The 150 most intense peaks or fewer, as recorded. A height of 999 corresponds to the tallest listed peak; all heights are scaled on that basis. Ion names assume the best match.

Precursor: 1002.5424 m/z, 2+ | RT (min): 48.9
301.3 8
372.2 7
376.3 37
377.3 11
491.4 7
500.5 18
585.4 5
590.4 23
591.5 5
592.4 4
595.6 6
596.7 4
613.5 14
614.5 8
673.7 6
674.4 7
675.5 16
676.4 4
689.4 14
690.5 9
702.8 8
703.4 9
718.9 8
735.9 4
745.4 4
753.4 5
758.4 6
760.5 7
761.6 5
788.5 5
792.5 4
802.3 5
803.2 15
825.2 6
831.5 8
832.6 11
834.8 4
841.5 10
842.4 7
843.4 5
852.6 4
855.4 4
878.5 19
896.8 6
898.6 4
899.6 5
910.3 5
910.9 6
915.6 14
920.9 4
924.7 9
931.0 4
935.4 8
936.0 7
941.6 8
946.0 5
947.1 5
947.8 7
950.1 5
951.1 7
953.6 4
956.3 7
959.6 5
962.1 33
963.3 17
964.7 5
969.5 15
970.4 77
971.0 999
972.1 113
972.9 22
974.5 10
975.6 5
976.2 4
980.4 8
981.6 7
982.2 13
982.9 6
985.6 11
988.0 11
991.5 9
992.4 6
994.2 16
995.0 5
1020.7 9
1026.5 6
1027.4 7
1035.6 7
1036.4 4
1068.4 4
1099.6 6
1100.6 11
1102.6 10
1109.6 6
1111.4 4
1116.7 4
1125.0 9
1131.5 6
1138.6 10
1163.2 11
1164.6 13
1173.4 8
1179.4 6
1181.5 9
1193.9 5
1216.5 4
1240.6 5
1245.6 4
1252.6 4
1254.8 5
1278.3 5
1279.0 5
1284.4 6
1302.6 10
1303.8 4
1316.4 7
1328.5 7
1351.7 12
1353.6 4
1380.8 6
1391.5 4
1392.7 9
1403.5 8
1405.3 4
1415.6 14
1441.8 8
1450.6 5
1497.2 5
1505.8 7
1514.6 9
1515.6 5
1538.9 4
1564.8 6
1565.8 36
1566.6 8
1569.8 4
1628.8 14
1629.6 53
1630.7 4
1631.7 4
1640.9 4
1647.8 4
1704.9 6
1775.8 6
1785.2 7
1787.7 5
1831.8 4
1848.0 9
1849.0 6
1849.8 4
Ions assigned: 376.3 -> y_1; 377.3 -> y_1 iso1; 590.4 -> y_3; 591.5 -> y_3 iso1
First choice: [+229.1629]-AAQLC[+125.0477]GAGM[+15.9949]AAVVDK[+229.1629] [0.90]
Chemical formula: C80[13C]8H148N20[15N]2O26S2; Error: +5.8 ppm; Backbone bonds with an ion: 2 of 14; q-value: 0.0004; From protein: Hexokinase-2 (Hk2, O08528); Residues: 830-844; Protein's organism: Mus musculus; Neutral mass: 2003.070 Da

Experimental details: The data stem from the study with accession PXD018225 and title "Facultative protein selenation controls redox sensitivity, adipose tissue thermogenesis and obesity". organism=Mus musculus. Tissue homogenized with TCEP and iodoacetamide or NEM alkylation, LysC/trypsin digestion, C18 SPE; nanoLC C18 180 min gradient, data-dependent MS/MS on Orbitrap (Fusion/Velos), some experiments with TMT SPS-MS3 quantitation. Enzyme: trypsin. The instrument was LTQ Orbitrap Velos, and the fragmentation method was CID. Fragments were measured at unit resolution, so match them within 0.5 m/z.